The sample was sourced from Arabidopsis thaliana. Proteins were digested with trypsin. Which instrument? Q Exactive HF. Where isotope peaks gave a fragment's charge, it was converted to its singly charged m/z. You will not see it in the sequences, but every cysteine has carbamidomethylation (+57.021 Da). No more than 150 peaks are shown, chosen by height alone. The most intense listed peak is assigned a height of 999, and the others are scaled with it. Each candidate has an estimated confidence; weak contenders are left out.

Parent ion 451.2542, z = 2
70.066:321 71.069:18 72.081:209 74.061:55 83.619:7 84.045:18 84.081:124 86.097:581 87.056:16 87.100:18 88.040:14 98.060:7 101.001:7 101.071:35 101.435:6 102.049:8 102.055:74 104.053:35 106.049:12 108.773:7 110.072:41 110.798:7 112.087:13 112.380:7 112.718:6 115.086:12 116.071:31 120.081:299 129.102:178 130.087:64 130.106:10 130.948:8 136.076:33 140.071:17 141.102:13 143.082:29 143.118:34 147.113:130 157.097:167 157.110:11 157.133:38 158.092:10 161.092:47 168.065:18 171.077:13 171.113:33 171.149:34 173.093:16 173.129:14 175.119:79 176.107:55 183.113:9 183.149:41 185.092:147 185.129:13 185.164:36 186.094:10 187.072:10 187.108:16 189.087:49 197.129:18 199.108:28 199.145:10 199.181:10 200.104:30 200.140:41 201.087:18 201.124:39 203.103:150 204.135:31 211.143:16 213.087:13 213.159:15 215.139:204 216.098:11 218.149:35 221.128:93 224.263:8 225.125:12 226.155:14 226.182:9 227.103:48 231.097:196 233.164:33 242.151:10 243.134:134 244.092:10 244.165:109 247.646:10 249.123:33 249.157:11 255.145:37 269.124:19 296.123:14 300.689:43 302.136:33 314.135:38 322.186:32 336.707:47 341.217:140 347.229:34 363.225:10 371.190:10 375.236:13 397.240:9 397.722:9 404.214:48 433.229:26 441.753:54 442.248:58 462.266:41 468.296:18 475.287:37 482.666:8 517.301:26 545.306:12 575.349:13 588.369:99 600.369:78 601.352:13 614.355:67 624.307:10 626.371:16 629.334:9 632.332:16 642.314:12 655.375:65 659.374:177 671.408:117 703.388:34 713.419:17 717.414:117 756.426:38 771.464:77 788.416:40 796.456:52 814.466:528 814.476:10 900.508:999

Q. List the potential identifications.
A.
1) SPELQSIK, probability 0.99

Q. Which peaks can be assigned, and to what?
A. 147.113 [y1]; 347.229 [y3]; 475.287 [y4]; 588.369 [y5]; 717.414 [y6]; 814.466 [y7]; 185.092 [b2]; 314.135 [b3]; 642.314 [b6]; 129.102 [y1-H2O]; 130.087 [y1-NH3]; 796.456 [y7-H2O]; 296.123 [b3-H2O]; 157.097 [a2]; 442.248 [parent-H2O 2+]; 371.190 [internal-ELQ]; 70.066 [imm. P]; 84.045 [imm. E-H2O]; 84.081 [imm. K-NH3]; 86.097 [imm. L/I]; 101.071 [imm. Q]; 102.055 [imm. E]; 71.069 [imm. P M+1]; 87.100 [imm. L/I M+1]; 130.106 [y1-H2O M+1]; 186.094 [b2 M+1]

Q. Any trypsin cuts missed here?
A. No.

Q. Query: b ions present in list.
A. b2, b3 and b6.

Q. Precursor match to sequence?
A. Taking 451.2531 as the calculated m/z, the error equals +2.4 ppm.

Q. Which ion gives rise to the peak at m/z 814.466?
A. The peak at m/z 814.466 belongs to y7, i.e. the last 7 residues (PELQSIK), charge 1+.